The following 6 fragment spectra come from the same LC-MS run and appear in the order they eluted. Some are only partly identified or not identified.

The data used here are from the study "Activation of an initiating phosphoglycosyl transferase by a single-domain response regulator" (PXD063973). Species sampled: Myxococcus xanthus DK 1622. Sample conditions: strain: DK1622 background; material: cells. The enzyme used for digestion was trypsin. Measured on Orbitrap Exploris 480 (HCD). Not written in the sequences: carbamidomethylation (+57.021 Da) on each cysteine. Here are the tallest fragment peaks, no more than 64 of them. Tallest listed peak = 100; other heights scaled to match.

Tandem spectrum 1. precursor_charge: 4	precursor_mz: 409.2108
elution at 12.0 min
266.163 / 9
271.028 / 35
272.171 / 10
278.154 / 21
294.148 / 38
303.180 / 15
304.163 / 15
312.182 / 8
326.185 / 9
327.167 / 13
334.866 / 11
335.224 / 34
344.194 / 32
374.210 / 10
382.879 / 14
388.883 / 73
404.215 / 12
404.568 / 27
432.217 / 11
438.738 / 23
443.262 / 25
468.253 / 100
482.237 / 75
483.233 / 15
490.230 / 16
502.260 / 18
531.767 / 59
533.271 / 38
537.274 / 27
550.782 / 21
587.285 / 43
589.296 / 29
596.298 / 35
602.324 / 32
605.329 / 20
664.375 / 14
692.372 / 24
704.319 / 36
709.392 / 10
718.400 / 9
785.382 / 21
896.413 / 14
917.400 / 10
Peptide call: KSQVEGEEREALMK
Estimated confidence: 90%
Fragment annotation:
266.163 / 9 n/a
271.028 / 35 n/a
272.171 / 10 n/a
278.154 / 21 y2
294.148 / 38 n/a
303.180 / 15 n/a
304.163 / 15 n/a
312.182 / 8 n/a
326.185 / 9 b3-H2O
327.167 / 13 b3-NH3
334.866 / 11 n/a
335.224 / 34 n/a
344.194 / 32 b3
374.210 / 10 y6++
382.879 / 14 n/a
388.883 / 73 n/a
404.215 / 12 n/a
404.568 / 27 n/a
432.217 / 11 n/a
438.738 / 23 y7++
443.262 / 25 b4
468.253 / 100 n/a
482.237 / 75 n/a
483.233 / 15 n/a
490.230 / 16 n/a
502.260 / 18 n/a
531.767 / 59 y9++
533.271 / 38 n/a
537.274 / 27 n/a
550.782 / 21 n/a
587.285 / 43 y10-H2O++
589.296 / 29 n/a
596.298 / 35 n/a
602.324 / 32 n/a
605.329 / 20 n/a
664.375 / 14 n/a
692.372 / 24 n/a
704.319 / 36 n/a
709.392 / 10 n/a
718.400 / 9 n/a
785.382 / 21 n/a
896.413 / 14 n/a
917.400 / 10 n/a

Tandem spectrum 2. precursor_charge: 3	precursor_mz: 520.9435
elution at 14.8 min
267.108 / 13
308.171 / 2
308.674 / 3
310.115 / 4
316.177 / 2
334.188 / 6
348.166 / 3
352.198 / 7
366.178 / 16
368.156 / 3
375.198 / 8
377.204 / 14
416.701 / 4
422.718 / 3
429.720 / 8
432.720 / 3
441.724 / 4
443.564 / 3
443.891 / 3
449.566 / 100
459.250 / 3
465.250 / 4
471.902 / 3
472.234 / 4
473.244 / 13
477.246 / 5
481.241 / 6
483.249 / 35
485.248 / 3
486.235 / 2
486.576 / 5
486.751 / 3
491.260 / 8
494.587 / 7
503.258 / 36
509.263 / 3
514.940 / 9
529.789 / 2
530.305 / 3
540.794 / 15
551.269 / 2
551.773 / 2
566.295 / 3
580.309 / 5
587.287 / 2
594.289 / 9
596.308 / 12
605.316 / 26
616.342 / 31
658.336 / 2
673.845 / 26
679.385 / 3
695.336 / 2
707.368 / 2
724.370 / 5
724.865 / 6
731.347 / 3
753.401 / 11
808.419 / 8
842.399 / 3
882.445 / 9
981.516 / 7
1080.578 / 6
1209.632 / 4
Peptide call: LTHEVVEHLQEAR
Estimated confidence: 99%
Fragment annotation:
267.108 / 13 int(HE)
308.171 / 2 n/a
308.674 / 3 y5++
310.115 / 4 n/a
316.177 / 2 n/a
334.188 / 6 b3-H2O
348.166 / 3 int(HEV-H2O)
352.198 / 7 b3
366.178 / 16 int(HEV)
368.156 / 3 int(THE)
375.198 / 8 y3
377.204 / 14 y6++
416.701 / 4 n/a
422.718 / 3 n/a
429.720 / 8 n/a
432.720 / 3 y7-H2O++
441.724 / 4 y7++
443.564 / 3 n/a
443.891 / 3 n/a
449.566 / 100 y11+++
459.250 / 3 n/a
465.250 / 4 int(HEVV)
471.902 / 3 n/a
472.234 / 4 n/a
473.244 / 13 b8++
477.246 / 5 n/a
481.241 / 6 b4
483.249 / 35 y12+++
485.248 / 3 y4-H2O
486.235 / 2 y4-NH3
486.576 / 5 n/a
486.751 / 3 n/a
491.260 / 8 y8++
494.587 / 7 n/a
503.258 / 36 y4
509.263 / 3 n/a
514.940 / 9 precursor-H2O+++
529.789 / 2 b9++
530.305 / 3 n/a
540.794 / 15 y9++
551.269 / 2 n/a
551.773 / 2 n/a
566.295 / 3 n/a
580.309 / 5 b5
587.287 / 2 n/a
594.289 / 9 n/a
596.308 / 12 y10-H2O++
605.316 / 26 y10++
616.342 / 31 y5
658.336 / 2 b11++
673.845 / 26 y11++
679.385 / 3 b6
695.336 / 2 n/a
707.368 / 2 n/a
724.370 / 5 y12++
724.865 / 6 y12++ 13C
731.347 / 3 n/a
753.401 / 11 y6
808.419 / 8 b7
842.399 / 3 n/a
882.445 / 9 y7
981.516 / 7 y8
1080.578 / 6 y9
1209.632 / 4 y10

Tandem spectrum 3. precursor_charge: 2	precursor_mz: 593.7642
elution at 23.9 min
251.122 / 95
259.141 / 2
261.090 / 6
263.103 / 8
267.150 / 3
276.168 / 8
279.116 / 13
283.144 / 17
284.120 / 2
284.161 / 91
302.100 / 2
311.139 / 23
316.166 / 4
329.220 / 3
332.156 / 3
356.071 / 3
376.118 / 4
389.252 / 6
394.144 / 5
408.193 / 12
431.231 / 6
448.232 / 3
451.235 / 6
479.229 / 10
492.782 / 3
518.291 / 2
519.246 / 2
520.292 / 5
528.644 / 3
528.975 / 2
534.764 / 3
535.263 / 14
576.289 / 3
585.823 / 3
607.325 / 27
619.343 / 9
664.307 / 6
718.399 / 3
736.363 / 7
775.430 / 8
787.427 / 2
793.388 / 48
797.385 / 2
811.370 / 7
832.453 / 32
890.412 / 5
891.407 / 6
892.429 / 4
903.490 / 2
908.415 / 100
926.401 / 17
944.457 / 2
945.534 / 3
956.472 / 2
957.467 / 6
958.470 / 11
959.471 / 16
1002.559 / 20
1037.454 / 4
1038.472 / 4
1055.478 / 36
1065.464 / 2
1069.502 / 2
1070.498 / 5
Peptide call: MFDGESMLTR
Estimated confidence: 99%
Fragment annotation:
251.122 / 95 a2
259.141 / 2 y2-NH3
261.090 / 6 n/a
263.103 / 8 int(FD)
267.150 / 3 n/a
276.168 / 8 y2
279.116 / 13 b2
283.144 / 17 n/a
284.120 / 2 n/a
284.161 / 91 n/a
302.100 / 2 int(DGE)
311.139 / 23 n/a
316.166 / 4 n/a
329.220 / 3 n/a
332.156 / 3 n/a
356.071 / 3 n/a
376.118 / 4 n/a
389.252 / 6 y3
394.144 / 5 b3
408.193 / 12 n/a
431.231 / 6 n/a
448.232 / 3 n/a
451.235 / 6 n/a
479.229 / 10 n/a
492.782 / 3 n/a
518.291 / 2 n/a
519.246 / 2 y9-H2O++
520.292 / 5 y4
528.644 / 3 n/a
528.975 / 2 n/a
534.764 / 3 n/a
535.263 / 14 n/a
576.289 / 3 n/a
585.823 / 3 n/a
607.325 / 27 y5
619.343 / 9 n/a
664.307 / 6 n/a
718.399 / 3 n/a
736.363 / 7 y6
775.430 / 8 n/a
787.427 / 2 n/a
793.388 / 48 y7
797.385 / 2 n/a
811.370 / 7 n/a
832.453 / 32 n/a
890.412 / 5 y8-H2O
891.407 / 6 n/a
892.429 / 4 n/a
903.490 / 2 n/a
908.415 / 100 y8
926.401 / 17 n/a
944.457 / 2 n/a
945.534 / 3 n/a
956.472 / 2 n/a
957.467 / 6 n/a
958.470 / 11 n/a
959.471 / 16 n/a
1002.559 / 20 n/a
1037.454 / 4 n/a
1038.472 / 4 n/a
1055.478 / 36 y9
1065.464 / 2 n/a
1069.502 / 2 n/a
1070.498 / 5 n/a

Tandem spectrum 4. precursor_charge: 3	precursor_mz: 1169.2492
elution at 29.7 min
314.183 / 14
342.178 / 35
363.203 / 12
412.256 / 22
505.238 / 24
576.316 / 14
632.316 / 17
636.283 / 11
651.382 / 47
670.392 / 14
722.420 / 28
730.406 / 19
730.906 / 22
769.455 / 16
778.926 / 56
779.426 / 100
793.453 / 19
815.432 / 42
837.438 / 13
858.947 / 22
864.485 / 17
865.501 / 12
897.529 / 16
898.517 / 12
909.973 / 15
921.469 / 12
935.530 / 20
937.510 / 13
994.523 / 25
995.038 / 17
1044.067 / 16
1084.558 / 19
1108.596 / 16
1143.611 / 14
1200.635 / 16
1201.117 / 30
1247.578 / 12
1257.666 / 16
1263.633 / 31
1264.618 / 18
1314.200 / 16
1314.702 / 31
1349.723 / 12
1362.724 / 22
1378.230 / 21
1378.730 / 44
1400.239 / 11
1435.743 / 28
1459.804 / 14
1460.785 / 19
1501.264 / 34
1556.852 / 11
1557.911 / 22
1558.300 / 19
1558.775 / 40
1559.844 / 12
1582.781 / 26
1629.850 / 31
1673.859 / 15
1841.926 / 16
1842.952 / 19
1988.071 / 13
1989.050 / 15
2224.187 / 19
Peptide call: GGQVYMDGANLNAQVGLTSPGLVGADVCHINLHK
Estimated confidence: 90%
Fragment annotation:
314.183 / 14 a4
342.178 / 35 b4
363.203 / 12 n/a
412.256 / 22 n/a
505.238 / 24 b5
576.316 / 14 n/a
632.316 / 17 y11++
636.283 / 11 b6
651.382 / 47 n/a
670.392 / 14 n/a
722.420 / 28 n/a
730.406 / 19 n/a
730.906 / 22 n/a
769.455 / 16 n/a
778.926 / 56 n/a
779.426 / 100 n/a
793.453 / 19 n/a
815.432 / 42 y15++
837.438 / 13 n/a
858.947 / 22 y16++
864.485 / 17 n/a
865.501 / 12 n/a
897.529 / 16 n/a
898.517 / 12 n/a
909.973 / 15 n/a
921.469 / 12 y7
935.530 / 20 n/a
937.510 / 13 n/a
994.523 / 25 y19++
995.038 / 17 n/a
1044.067 / 16 y20++
1084.558 / 19 n/a
1108.596 / 16 n/a
1143.611 / 14 y22++
1200.635 / 16 y23++
1201.117 / 30 n/a
1247.578 / 12 n/a
1257.666 / 16 n/a
1263.633 / 31 y11
1264.618 / 18 n/a
1314.200 / 16 y25++
1314.702 / 31 y25++ 13C
1349.723 / 12 y26++
1362.724 / 22 n/a
1378.230 / 21 y27++
1378.730 / 44 y27++ 13C
1400.239 / 11 n/a
1435.743 / 28 y28++
1459.804 / 14 n/a
1460.785 / 19 n/a
1501.264 / 34 y29++
1556.852 / 11 n/a
1557.911 / 22 n/a
1558.300 / 19 n/a
1558.775 / 40 n/a
1559.844 / 12 n/a
1582.781 / 26 y30++
1629.850 / 31 y15
1673.859 / 15 n/a
1841.926 / 16 n/a
1842.952 / 19 n/a
1988.071 / 13 y19
1989.050 / 15 n/a
2224.187 / 19 n/a

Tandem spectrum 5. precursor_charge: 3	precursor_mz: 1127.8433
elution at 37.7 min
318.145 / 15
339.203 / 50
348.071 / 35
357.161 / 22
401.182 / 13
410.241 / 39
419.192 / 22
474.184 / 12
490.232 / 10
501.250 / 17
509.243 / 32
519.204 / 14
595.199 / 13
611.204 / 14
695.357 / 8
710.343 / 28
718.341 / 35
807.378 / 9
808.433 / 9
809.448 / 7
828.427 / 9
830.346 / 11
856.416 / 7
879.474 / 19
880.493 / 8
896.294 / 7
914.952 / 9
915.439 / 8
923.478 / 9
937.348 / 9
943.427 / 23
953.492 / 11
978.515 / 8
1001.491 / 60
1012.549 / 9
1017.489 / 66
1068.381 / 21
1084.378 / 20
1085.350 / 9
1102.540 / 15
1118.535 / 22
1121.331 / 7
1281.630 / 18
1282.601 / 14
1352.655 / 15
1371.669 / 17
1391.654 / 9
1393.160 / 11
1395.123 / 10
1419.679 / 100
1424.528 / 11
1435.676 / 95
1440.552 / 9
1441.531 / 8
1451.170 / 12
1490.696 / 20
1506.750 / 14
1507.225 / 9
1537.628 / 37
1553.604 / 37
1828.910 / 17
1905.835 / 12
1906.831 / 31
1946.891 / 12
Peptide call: MMSGGMPGMGMPM(ox)QLPQIAPGYTPPMGQAAMAK
Estimated confidence: 30%
Lower-ranked matches: MMSGGMPGMGM(ox)PMQLPQIAPGYTPPMGQAAMAK - 25%; MMSGGM(ox)PGMGMPMQLPQIAPGYTPPMGQAAMAK - 10%; MMSGGMPGM(ox)GMPMQLPQIAPGYTPPMGQAAMAK - 10%; other - 25%
The doubt is over which residue is modified.
Fragment annotation under the best match:
318.145 / 15 int(PGY)
339.203 / 50 int(QLP)
348.071 / 35 n/a
357.161 / 22 n/a
401.182 / 13 n/a
410.241 / 39 int(PQIA)
419.192 / 22 int(PGYT)
474.184 / 12 int(PGMGM)
490.232 / 10 n/a
501.250 / 17 y10++
509.243 / 32 n/a
519.204 / 14 n/a
595.199 / 13 b6
611.204 / 14 n/a
695.357 / 8 n/a
710.343 / 28 y14++
718.341 / 35 n/a
807.378 / 9 y8
808.433 / 9 n/a
809.448 / 7 n/a
828.427 / 9 n/a
830.346 / 11 n/a
856.416 / 7 n/a
879.474 / 19 n/a
880.493 / 8 n/a
896.294 / 7 n/a
914.952 / 9 y18++
915.439 / 8 n/a
923.478 / 9 n/a
937.348 / 9 b10
943.427 / 23 n/a
953.492 / 11 n/a
978.515 / 8 n/a
1001.491 / 60 y10
1012.549 / 9 n/a
1017.489 / 66 n/a
1068.381 / 21 b11
1084.378 / 20 n/a
1085.350 / 9 n/a
1102.540 / 15 y11
1118.535 / 22 n/a
1121.331 / 7 n/a
1281.630 / 18 n/a
1282.601 / 14 n/a
1352.655 / 15 n/a
1371.669 / 17 n/a
1391.654 / 9 n/a
1393.160 / 11 n/a
1395.123 / 10 n/a
1419.679 / 100 y14
1424.528 / 11 n/a
1435.676 / 95 n/a
1440.552 / 9 b14
1441.531 / 8 n/a
1451.170 / 12 y28-NH3++
1490.696 / 20 y15
1506.750 / 14 n/a
1507.225 / 9 n/a
1537.628 / 37 n/a
1553.604 / 37 b15
1828.910 / 17 y18
1905.835 / 12 n/a
1906.831 / 31 n/a
1946.891 / 12 n/a

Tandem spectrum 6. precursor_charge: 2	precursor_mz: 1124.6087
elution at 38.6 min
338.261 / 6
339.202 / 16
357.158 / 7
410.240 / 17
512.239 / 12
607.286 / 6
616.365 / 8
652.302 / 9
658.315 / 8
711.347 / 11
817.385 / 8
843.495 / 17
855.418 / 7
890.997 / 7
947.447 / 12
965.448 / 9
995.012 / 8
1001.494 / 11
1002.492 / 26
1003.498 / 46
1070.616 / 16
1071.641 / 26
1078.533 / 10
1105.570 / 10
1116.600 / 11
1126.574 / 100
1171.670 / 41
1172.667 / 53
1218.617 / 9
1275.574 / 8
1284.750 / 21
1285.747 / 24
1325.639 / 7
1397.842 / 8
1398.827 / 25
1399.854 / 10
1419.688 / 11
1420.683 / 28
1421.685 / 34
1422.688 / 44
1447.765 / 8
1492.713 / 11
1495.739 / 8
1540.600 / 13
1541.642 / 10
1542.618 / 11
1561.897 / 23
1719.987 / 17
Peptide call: ELSAEGTYLITGGLGGLGLEVAK
Estimated confidence: 90%
Fragment annotation:
338.261 / 6 n/a
339.202 / 16 n/a
357.158 / 7 n/a
410.240 / 17 n/a
512.239 / 12 b5-H2O
607.286 / 6 n/a
616.365 / 8 y6
652.302 / 9 n/a
658.315 / 8 n/a
711.347 / 11 n/a
817.385 / 8 n/a
843.495 / 17 y9
855.418 / 7 n/a
890.997 / 7 n/a
947.447 / 12 n/a
965.448 / 9 n/a
995.012 / 8 n/a
1001.494 / 11 n/a
1002.492 / 26 n/a
1003.498 / 46 n/a
1070.616 / 16 y12
1071.641 / 26 n/a
1078.533 / 10 n/a
1105.570 / 10 n/a
1116.600 / 11 n/a
1126.574 / 100 n/a
1171.670 / 41 y13
1172.667 / 53 y13 13C
1218.617 / 9 n/a
1275.574 / 8 n/a
1284.750 / 21 y14
1285.747 / 24 y14 13C
1325.639 / 7 n/a
1397.842 / 8 y15
1398.827 / 25 n/a
1399.854 / 10 n/a
1419.688 / 11 n/a
1420.683 / 28 n/a
1421.685 / 34 n/a
1422.688 / 44 n/a
1447.765 / 8 n/a
1492.713 / 11 n/a
1495.739 / 8 n/a
1540.600 / 13 n/a
1541.642 / 10 n/a
1542.618 / 11 n/a
1561.897 / 23 n/a
1719.987 / 17 n/a